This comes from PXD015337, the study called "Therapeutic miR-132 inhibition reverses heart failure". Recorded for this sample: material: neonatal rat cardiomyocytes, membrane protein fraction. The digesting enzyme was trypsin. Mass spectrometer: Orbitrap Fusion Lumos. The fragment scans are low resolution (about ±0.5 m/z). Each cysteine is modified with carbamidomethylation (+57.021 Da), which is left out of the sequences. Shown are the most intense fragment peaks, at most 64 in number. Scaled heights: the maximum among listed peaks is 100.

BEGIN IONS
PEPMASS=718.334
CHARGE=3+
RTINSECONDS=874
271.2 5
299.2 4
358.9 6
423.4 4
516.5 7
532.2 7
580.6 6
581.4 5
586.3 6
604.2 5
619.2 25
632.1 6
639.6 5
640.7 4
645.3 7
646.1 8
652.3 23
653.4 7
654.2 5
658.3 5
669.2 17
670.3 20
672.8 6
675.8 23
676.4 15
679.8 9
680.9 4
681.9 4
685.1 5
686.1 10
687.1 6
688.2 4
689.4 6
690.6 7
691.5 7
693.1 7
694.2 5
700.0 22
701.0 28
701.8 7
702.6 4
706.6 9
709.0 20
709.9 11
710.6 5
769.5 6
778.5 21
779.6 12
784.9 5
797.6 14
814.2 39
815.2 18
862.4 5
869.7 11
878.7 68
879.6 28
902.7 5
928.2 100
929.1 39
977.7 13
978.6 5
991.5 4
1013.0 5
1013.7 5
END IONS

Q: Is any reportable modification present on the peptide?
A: The answer is no.

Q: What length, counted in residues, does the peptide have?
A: Number of residues: 21.

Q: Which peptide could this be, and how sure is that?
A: GAAVVEAEHEEGEEGREAAGR
Conf.: confident
Competing matches: none

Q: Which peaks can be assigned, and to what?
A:
| m/z | ion |
|---|---|
| 928.2 | y17^2 |
| 878.7 | y16^2 |
| 814.2 | y15^2 |
| 619.2 | y17^3 |
| 652.3 | y18^3 |
| 675.8 | y19^3 |
| 778.5 | y14^2 |
| 977.7 | y18^2 |
| 516.5 | y10^2 |
| 645.3 | y12^2 |
| 1013.0 | y19^2 |
| 299.2 | b4 |